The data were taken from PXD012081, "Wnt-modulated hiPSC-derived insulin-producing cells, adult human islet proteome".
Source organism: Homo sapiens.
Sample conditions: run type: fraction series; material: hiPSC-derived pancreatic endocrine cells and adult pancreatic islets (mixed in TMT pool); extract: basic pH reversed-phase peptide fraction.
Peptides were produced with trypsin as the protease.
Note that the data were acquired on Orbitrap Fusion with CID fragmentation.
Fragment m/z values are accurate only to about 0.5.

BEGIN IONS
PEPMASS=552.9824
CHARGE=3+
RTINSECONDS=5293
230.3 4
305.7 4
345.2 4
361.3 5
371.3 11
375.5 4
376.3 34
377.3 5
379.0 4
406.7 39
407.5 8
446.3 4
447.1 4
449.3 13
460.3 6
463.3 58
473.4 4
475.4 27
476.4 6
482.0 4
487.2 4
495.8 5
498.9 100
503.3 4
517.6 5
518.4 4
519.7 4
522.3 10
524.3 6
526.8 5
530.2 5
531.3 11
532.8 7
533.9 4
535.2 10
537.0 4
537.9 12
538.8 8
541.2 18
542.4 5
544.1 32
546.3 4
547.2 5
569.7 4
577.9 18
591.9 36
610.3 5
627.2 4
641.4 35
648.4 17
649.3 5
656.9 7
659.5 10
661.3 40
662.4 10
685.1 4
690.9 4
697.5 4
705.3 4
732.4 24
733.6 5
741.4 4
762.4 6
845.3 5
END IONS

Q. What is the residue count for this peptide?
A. It contains 10 residues.

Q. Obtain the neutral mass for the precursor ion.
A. 1655.925 Da, obtained as 3 × (m/z − 1.00728).

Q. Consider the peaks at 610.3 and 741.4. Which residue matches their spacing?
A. A gap of 131.1 fits methionine (M), residue mass 131.0.

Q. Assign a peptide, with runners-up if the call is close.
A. {"[TMT6plex]-DQHMAIAWVK[TMT6plex]": "confident"}

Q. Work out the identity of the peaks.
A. 345.2 -> b(1); 371.3 -> b(4)++; 376.3 -> y(1); 377.3 -> y(1) M+1; 406.7 -> b(5)++; 463.3 -> b(6)++; 475.4 -> y(2); 476.4 -> y(2) M+1; 498.9 -> b(7)++; 524.3 -> y(7)++; 591.9 -> b(8)++; 610.3 -> b(3); 641.4 -> b(9)++; 656.9 -> y(9)++; 661.3 -> y(3); 662.4 -> y(3) M+1; 732.4 -> y(4); 741.4 -> b(4)